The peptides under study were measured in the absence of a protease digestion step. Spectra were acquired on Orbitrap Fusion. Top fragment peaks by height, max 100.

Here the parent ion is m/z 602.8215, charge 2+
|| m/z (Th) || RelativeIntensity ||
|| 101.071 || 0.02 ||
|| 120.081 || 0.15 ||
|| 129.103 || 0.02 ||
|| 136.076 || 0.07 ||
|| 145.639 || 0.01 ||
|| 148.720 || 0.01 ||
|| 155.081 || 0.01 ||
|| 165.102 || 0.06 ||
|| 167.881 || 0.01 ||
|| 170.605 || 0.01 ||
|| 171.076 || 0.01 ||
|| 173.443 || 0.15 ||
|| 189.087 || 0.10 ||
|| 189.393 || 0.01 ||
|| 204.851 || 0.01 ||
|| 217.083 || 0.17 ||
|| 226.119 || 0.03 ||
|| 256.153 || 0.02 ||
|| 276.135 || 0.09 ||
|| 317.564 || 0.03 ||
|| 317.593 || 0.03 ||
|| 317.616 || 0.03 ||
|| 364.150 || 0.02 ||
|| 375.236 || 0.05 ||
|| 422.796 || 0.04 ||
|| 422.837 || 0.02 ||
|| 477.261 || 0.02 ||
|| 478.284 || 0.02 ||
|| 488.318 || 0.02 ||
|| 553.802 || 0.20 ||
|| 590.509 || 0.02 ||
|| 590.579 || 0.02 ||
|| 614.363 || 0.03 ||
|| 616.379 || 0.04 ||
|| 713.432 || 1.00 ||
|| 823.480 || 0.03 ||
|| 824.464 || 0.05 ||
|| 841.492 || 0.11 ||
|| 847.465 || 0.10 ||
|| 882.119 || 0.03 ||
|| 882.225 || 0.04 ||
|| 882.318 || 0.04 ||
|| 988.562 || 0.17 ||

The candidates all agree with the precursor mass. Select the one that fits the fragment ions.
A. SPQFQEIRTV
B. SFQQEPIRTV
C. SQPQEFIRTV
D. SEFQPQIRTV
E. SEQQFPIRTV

D: SEFQPQIRTV.

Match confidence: almost certain, 99%
Peak labels: 101.071 = imm(Q); 120.081 = imm(F); 189.087 = a2; 217.083 = b2; 226.119 = int. QP; 276.135 = int. FQ; 364.150 = b3; 375.236 = y3; 488.318 = y4; 616.379 = y5; 713.432 = y6; 823.480 = y7-H2O; 824.464 = y7-NH3; 841.492 = y7; 988.562 = y8